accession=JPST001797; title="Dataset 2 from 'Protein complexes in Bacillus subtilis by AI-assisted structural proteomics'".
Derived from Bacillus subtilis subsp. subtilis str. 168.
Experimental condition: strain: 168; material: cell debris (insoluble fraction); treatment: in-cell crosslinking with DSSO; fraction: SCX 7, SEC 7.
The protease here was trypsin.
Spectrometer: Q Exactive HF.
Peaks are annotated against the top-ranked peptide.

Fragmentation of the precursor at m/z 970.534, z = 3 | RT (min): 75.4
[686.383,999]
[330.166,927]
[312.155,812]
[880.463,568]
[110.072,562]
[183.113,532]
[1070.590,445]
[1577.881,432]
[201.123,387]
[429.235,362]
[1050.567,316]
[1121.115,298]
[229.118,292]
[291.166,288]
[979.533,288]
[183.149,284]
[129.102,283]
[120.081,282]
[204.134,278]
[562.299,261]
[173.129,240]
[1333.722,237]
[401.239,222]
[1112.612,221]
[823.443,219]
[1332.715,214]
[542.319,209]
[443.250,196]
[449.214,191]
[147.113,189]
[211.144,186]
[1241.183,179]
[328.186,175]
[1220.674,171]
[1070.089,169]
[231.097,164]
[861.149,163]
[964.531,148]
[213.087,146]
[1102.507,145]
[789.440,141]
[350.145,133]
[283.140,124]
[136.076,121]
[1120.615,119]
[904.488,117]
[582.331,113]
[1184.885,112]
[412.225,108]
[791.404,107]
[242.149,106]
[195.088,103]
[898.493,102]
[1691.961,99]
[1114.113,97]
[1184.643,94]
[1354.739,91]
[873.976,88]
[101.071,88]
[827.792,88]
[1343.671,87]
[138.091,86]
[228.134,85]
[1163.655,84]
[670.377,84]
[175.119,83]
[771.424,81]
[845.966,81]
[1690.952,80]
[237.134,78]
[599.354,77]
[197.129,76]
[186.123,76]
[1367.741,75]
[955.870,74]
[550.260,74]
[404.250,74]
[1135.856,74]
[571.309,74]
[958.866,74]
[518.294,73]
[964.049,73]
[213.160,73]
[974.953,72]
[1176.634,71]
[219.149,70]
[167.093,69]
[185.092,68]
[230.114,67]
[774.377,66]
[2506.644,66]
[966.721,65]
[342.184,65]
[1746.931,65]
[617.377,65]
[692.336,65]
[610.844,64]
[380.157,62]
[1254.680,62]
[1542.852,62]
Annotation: 147.113 (y1) | 204.134 (y2) | 291.166 (y3) | 404.250 (y4) | 518.294 (y5) | 686.383 (y7) | 823.443 (y8) | 412.225 (y8^2) | 880.463 (y9) | 979.533 (y10) | 1050.567 (y11) | 1163.655 (y12) | 582.331 (y12^2) | 1220.674 (y13) | 610.844 (y13^2) | 1367.741 (y14) | 1577.881 (y16) | 789.440 (y16^2) | 1690.952 (y17) | 964.049 (y19^2) | 1070.089 (y21^2) | 1120.615 (y22^2) | 1184.643 (y23^2) | 1241.183 (y24^2) | 201.123 (b2) | 330.166 (b3) | 429.235 (b4) | 542.319 (b5) | 670.377 (b6) | 771.424 (b7) | 1332.715 (b12) | 1542.852 (b14) | 1746.931 (b16) | 873.976 (b16^2) | 1112.612 (b21^2) | 129.102 (y1-18) | 186.123 (y2-18) | 183.113 (b2-18) | 312.155 (b3-18) | 173.129 (a2) | 401.239 (a4) | 964.531 (prec-18^3) | 167.093 (internal GH-28) | 183.149 (internal LP-28) | 185.092 (internal PD-28) | 195.088 (internal GH) | 211.144 (internal LP) | 213.087 (internal PD) | 213.160 (internal VL) | 228.134 (internal NL) | 229.118 (internal EV) | 230.114 (internal QT) | 231.097 (internal TE) | 237.134 (internal HV) | 242.149 (internal LQ) | 283.140 (internal PAN) | 350.145 (internal PDH) | 443.250 (internal TEVL) | 449.214 (internal PDHV) | 562.299 (internal PDHVL) | 599.354 (internal PLFGLA) | 101.071 (Imm-Q) | 110.072 (Imm-H) | 120.081 (Imm-F) | 1121.115 (y22^2 13C) | 1333.722 (b12 13C) | 1691.961 (y17 13C)
Candidates, best first:
- VTEVLQTPDHVLPLFGLAVGHPANLSGK	0.99
Modified residues: none
Molecular formula: C133H213N35O38
Calculated mass: 2908.5811 Da
Matched intensity: 82%
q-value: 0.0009
From protein: FMN reductase (NADPH) (nfrA1, P39605)
Neutral mass: 2908.580 Da